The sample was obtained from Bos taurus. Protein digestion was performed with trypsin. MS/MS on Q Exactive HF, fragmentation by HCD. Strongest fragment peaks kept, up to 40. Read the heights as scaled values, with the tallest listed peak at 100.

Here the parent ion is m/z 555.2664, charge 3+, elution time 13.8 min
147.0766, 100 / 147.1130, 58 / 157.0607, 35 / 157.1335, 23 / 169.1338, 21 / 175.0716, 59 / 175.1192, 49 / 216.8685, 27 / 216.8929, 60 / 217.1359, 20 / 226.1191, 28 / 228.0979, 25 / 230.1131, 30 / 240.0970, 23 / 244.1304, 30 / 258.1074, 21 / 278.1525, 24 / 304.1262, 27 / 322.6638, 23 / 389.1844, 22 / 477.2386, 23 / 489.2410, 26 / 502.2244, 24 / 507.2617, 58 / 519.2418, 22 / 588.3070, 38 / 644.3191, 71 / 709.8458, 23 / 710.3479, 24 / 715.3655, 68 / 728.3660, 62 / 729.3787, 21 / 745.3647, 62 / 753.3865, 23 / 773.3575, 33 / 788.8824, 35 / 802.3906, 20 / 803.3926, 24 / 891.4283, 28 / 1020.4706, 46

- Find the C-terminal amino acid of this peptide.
  Lysine [K].

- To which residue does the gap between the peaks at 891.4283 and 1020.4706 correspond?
  Gap: 129.0423 | Match: glutamate (E) | Residue mass: 129.0426

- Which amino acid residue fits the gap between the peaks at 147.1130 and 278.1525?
  The step is 131.0395; methionine (M) has residue mass 131.0405 and matches it.

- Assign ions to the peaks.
  147.11 [y1], 278.15 [y2], 507.26 [y4], 644.32 [y5], 322.66 [y5^2], 773.36 [y6], 709.85 [y12^2], 745.36 [y13^2], 788.88 [y14^2], 175.07 [b2], 489.24 [b5], 728.37 [b8], 891.43 [b9], 1020.47 [b10], 389.18 [y3-NH3], 157.06 [b2-H2O], 228.10 [b3-H2O], 710.35 [b8-H2O], 502.22 [b10-NH3^2], 147.08 [a2], 230.11 [int(TQ)]

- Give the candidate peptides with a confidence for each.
  SSASRPAAYEHTQMK [secure]

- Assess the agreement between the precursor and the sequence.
  The computed m/z is 555.2667; the error is therefore -0.6 ppm.

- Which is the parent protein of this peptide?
  B-cell receptor-associated protein 29 (BCAP29, Q32KL9), residues 82 to 96.

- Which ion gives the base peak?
  The identity of the m/z 147.0766 peak is a2: the first 2 residues (SS), charge 1+, minus CO.

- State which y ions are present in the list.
  y1, y2, y4, y5, y6, y12, y13 and y14.